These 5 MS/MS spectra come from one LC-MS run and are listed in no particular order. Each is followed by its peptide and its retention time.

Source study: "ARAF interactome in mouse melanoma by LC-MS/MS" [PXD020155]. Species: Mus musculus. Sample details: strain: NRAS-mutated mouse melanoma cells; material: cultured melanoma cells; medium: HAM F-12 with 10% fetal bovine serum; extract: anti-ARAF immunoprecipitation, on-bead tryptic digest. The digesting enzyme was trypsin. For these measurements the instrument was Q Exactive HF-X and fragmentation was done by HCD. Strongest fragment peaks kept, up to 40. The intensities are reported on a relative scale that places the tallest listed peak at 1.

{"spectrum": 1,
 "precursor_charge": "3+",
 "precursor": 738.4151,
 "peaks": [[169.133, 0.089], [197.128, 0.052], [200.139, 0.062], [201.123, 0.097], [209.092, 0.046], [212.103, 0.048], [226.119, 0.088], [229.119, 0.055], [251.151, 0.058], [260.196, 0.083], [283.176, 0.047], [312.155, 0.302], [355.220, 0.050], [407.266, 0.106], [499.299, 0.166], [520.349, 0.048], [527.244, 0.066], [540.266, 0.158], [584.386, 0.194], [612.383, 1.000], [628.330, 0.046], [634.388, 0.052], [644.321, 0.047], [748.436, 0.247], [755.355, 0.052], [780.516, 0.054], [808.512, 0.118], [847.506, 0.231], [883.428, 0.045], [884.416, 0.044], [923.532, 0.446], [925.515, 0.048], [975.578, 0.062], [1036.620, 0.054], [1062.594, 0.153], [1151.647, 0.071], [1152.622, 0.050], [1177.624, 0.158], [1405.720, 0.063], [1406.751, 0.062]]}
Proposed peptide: SRAIAIPVDLDSQVNNLFLK (99%)
Explained peaks: 260.196: y2, 407.266: y3, 520.349: y4, 634.388: y5, 748.436: y6, 847.506: y7, 1062.594: y9, 1177.624: y10, 1405.720: y12, 499.299: b5, 612.383: b6, 355.220: b7++, 808.512: b8, 923.532: b9, 1036.620: b10, 1151.647: b11, 584.386: a6, 169.133: int PV-CO, 197.128: int PV, 201.123: int DL-CO, 229.119: int DL, 312.155: int PVD, 540.266: int PVDLD
Eluted at 85.0 min

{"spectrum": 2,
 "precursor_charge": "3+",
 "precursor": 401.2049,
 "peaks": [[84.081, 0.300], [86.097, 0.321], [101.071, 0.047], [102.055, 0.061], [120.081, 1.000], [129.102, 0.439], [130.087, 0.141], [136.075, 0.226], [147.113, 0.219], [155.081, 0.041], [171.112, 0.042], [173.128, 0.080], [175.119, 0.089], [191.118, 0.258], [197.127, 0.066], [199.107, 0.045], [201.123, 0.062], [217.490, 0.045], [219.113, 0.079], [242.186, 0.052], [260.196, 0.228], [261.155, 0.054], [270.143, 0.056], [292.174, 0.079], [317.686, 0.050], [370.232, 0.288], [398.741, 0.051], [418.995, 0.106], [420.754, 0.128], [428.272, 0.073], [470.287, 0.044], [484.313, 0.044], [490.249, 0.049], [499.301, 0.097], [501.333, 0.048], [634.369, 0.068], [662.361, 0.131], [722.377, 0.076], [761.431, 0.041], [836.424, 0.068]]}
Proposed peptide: FAFNGEFKNK (99%)
Explained peaks: 147.113: y1, 261.155: y2, 722.377: y6, 836.424: y7, 219.113: b2, 129.102: y1-H2O, 130.087: y1-NH3, 191.118: a2, 84.081: Imm-K-NH3, 102.055: Imm-E, 120.081: Imm-F
Eluted at 41.2 min

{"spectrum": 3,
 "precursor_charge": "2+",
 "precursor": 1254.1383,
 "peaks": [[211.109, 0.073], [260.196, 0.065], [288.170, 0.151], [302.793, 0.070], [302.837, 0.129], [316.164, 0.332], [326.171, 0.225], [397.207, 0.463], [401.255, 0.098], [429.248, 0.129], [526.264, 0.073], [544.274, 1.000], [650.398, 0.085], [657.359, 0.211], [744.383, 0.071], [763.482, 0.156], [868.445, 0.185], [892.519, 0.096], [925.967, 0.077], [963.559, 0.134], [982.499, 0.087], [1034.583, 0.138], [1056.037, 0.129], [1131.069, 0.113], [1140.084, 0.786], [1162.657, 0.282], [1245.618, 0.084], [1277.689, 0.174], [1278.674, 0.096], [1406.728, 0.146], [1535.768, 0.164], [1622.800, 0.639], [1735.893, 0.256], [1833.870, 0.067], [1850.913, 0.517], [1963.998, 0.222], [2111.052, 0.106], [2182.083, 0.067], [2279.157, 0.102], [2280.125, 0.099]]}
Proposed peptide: (ac)-SVPAFIDISEEDQAAELRAYLK (99%)
Explained peaks: 260.196: y2, 650.398: y5, 763.482: y6, 892.519: y7, 963.559: y8, 1162.657: y10, 1277.689: y11, 1406.728: y12, 1535.768: y13, 1622.800: y14, 1735.893: y15, 868.445: y15++, 1850.913: y16, 925.967: y16++, 1963.998: y17, 982.499: y17++, 2111.052: y18, 1056.037: y18++, 2182.083: y19, 2279.157: y20, 1140.084: y20++, 326.171: b3, 397.207: b4, 544.274: b5, 657.359: b6, 1833.870: y16-NH3, 1131.069: y20-H2O++, 211.109: b2-H2O, 526.264: b5-H2O, 1245.618: precursor-NH3++, 316.164: int PAF, 429.248: int PAFI
Eluted at 101.5 min

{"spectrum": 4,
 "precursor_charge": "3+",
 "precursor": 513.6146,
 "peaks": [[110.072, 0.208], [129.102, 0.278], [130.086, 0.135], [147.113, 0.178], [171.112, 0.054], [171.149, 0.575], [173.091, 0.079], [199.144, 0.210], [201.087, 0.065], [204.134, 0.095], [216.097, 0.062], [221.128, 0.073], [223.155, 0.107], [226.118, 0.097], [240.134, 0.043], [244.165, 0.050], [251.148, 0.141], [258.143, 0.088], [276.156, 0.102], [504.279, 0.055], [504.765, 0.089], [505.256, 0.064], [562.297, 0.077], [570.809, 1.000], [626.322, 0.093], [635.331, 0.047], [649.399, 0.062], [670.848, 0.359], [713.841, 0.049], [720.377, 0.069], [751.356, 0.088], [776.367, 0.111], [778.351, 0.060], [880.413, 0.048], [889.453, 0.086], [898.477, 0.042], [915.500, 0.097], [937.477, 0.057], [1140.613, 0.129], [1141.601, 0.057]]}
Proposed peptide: VVAEPQAQRVQEGK (99%)
Explained peaks: 147.113: y1, 204.134: y2, 915.500: y8, 1140.613: y10, 570.809: y10++, 635.331: y11++, 670.848: y12++, 720.377: y13++, 199.144: b2, 129.102: y1-H2O, 130.086: y1-NH3, 898.477: y8-NH3, 562.297: y10-NH3++, 626.322: y11-H2O++, 171.149: a2, 171.112: int VA, 173.091: int AE-CO, 201.087: int AE, 226.118: int PQ
Eluted at 24.8 min

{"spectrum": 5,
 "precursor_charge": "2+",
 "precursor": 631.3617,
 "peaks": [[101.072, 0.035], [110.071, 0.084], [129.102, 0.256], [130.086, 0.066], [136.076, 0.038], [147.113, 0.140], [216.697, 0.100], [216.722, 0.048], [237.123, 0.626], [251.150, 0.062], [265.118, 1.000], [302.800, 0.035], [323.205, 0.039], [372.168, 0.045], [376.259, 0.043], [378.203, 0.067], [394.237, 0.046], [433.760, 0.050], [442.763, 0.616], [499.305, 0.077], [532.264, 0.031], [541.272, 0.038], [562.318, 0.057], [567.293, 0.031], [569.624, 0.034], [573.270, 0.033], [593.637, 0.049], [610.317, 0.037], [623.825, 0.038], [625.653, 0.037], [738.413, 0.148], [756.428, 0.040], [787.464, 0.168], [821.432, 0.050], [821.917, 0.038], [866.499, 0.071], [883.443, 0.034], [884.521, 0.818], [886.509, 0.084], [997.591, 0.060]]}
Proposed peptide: TYIPPKGETKK (99%)
Explained peaks: 147.113: y1, 376.259: y3, 562.318: y5, 787.464: y7, 394.237: y7++, 884.521: y8, 442.763: y8++, 499.305: y9++, 265.118: b2, 378.203: b3, 129.102: y1-H2O, 130.086: y1-NH3, 866.499: y8-H2O, 433.760: y8-H2O++, 237.123: a2, 323.205: int PPK, 610.317: int PPKGET, 136.076: Imm-Y
Eluted at 19.2 min